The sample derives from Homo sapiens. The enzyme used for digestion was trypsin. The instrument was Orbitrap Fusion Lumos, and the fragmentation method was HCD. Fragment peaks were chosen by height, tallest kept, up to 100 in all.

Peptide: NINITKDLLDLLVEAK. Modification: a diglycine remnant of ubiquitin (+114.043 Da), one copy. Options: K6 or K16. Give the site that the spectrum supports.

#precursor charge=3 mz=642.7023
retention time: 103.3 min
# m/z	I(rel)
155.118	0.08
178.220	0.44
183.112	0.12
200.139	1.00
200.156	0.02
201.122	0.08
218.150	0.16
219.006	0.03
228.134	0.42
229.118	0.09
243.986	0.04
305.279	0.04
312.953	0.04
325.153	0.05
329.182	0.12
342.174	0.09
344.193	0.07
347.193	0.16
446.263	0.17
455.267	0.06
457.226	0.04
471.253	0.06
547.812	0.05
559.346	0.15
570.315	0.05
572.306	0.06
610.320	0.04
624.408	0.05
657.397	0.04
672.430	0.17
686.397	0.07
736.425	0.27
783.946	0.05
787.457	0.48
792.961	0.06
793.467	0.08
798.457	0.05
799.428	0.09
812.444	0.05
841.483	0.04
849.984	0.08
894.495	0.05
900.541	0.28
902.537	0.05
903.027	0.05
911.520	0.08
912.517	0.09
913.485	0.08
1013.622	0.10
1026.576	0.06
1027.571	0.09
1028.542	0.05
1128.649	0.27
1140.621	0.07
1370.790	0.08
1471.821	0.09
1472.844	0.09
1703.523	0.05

It is on K6, making the peptide NINITK[+114.0429]DLLDLLVEAK. The ion evidence from y7 at 787.457, y8 at 900.541 and y10 at 1128.649 matches a modified K6 and not a modification on K16.

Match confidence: near certain, 99%
Fragment assignments:
y2: 218.150
y3: 347.193
y4: 446.263
y5: 559.346
y6: 672.430
y7: 787.457
y8: 900.541
y9: 1013.622
y10: 1128.649
y11: 1370.790
y12: 1471.821
y12²⁺: 736.425
y13²⁺: 792.961
y14²⁺: 849.984
b2: 228.134
b3: 342.174
b4: 455.267
b6: 798.457
b7: 913.485
b8: 1026.576
b9²⁺: 570.315
y2-NH3: 201.122
y3-H2O: 329.182
y14-NH3²⁺: 841.483
b3-NH3: 325.153
a2: 200.139
internal DL: 229.118
internal TK[+114.0429]: 344.193
internal DLLD: 457.226
internal ITK[+114.0429]D: 572.306
y13²⁺+i: 793.467